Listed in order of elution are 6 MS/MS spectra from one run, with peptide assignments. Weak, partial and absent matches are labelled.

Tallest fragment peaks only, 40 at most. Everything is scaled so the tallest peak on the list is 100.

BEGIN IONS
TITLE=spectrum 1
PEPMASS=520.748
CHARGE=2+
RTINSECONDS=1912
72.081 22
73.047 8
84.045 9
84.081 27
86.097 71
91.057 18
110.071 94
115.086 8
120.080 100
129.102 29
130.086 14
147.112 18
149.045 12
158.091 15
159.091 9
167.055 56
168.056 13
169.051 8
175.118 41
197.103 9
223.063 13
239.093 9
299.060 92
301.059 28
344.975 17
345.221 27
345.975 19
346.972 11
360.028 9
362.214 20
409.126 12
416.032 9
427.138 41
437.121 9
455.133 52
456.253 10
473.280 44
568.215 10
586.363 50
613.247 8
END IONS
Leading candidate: C(pyrocam)SSHLQGLR (0.70); or something unlisted (0.30)
Measured neutral mass: 1039.481 Da
Fragment assignments: 110.071 imm. H, 86.097 imm. L/I, 455.133 b4, 586.363 y5, 473.280 y4, 175.118 y1, 427.138 a4, 345.221 y3, 362.214 y6^2+, 158.091 y1-17, 456.253 y4-17, 568.215 b5, 437.121 b4-18, 84.045 imm. Q-17

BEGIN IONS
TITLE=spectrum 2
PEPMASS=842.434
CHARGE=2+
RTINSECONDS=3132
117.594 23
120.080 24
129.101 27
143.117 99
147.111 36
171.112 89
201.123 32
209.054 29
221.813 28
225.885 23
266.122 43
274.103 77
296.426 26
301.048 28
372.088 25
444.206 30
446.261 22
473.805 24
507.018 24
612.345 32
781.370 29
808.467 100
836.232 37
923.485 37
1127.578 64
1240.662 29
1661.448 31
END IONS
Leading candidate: AVTGDLGFDPVHQTVK (0.90)
From protein: Aconitate hydratase A (acnA, A0A0K2G845)
Measured neutral mass: 1682.853 Da
Cleavage: one end was not made by the enzyme
Residues the ladder does not order: A1-V2, T3-D5, G7-F8, P10-V11, H12-V15
Fragment assignments: 808.467 y7, 143.117 a2, 171.112 b2, 274.103 int. TGD, 1127.578 y10, 266.122 int. HQ, 923.485 y8, 147.111 y1, 201.123 int. VT, 612.345 y5, 444.206 b5, 1240.662 y11, 129.101 y1-18, 120.080 imm. F

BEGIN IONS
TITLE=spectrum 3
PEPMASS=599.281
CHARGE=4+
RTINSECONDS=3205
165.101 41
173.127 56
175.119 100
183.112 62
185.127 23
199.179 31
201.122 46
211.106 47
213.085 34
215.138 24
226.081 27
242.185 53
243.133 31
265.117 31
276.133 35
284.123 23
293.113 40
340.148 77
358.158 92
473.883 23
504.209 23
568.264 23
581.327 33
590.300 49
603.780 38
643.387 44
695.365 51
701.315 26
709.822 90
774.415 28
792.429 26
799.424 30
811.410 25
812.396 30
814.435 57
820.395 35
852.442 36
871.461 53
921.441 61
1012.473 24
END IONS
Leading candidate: TGVSLLGMTDPDAADHSHEANVR isolated at M+1 (0.60); or something unlisted (0.40)
Measured neutral mass: 2393.095 Da (M+1 peak)
Fragment assignments: 175.119 y1, 709.822 y13^2+, 603.780 y11^2+, 812.396 y7, 701.315 y13-17^2+, 568.264 y10^2+

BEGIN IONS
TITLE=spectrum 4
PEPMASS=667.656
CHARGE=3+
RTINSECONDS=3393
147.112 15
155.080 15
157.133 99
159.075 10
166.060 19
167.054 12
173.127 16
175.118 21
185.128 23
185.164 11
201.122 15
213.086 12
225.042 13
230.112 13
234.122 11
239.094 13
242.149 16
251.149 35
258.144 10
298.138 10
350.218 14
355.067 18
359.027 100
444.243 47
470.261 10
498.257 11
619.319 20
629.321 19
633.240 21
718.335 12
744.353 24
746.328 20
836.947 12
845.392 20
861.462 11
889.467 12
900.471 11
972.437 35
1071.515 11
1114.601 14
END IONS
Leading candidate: AIGSMGYHIVPMN(deam)GQPAEK (0.90)
From protein: Uncharacterized protein (NITMOv2_2220, A0A0K2GCF0)
Measured neutral mass: 1999.946 Da
Residues the ladder does not order: A1-I2, S4-I9, P11-M12, G14-Q15, P16-E18
Fragment assignments: 157.133 a2, 444.243 y4, 972.437 y9, 744.353 y7, 185.128 b2, 629.321 y6, 242.149 b3, 147.112 y1, 350.218 int. HIV, 1071.515 y10, 298.138 int. PAE, 258.144 y2-18

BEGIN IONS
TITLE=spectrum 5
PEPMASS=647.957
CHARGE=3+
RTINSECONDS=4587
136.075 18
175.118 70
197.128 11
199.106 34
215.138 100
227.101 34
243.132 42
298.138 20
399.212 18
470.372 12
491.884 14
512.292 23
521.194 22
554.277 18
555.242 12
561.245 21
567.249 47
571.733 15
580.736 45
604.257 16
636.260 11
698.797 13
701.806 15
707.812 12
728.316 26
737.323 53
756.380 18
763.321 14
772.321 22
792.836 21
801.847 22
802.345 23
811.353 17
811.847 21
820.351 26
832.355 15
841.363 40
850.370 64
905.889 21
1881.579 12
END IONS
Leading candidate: IEPEAIEYGENFISHR with a calcium ion in place of two protons (+37.947 Da) (unlocalised) (0.90)
Measured neutral mass: 1940.849 Da
Fragment assignments: 215.138 a2, 175.118 y1, 850.370 y14^2+, 737.323 y12^2+, 567.249 y14^3+, 580.736 y9^2+, 243.132 b2, 841.363 y14-18^2+, 227.101 int. EP, 199.106 int. EP-28, 728.316 y12-18^2+, 512.292 y4, 802.345 y13^2+ 13C, 801.847 y13^2+, 905.889 y15-18^2+, 792.836 y13-18^2+, 298.138 int. PEA, 756.380 y6-17, 136.075 imm. Y, 399.212 y3, 571.733 y9-18^2+, 701.806 y11^2+, 636.260 y10-18^2+

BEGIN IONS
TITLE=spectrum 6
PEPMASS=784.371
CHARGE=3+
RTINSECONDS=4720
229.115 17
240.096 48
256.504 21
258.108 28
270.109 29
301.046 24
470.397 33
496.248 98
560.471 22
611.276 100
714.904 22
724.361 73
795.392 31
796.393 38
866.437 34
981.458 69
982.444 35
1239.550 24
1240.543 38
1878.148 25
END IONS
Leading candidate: EQVGWHYVNSGIDAALN(deam)GTYR (0.90)
From protein: Putative Nitrite oxidoreductase, alpha subunit (NITMOv2_4538, A0A0K2GJY5)
Measured neutral mass: 2350.091 Da
Residues the ladder does not order: E1-Q2, V3-I12, G18-R21
Fragment assignments: 611.276 y5, 496.248 y4, 724.361 y6, 981.458 y9, 240.096 b2-18, 1240.543 b11-17, 982.444 b8-17, 866.437 y8, 795.392 y7, 258.108 b2, 1239.550 b11-18, 229.115 int. ID

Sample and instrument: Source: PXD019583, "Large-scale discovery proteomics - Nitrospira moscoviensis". Source organism: Nitrospira moscoviensis. Conditions of this sample: run type: fraction series; strain: M-1; genome: NZ_CP011801.1; material: cells; medium: NOB mineral salts medium with nitrite; setting: membrane bioreactor, steady state; extract: soluble protein fraction, high pH reversed-phase fractionated; fraction: high pH fraction 4. Proteins were subjected to digestion with trypsin. These spectra were measured on Q Exactive.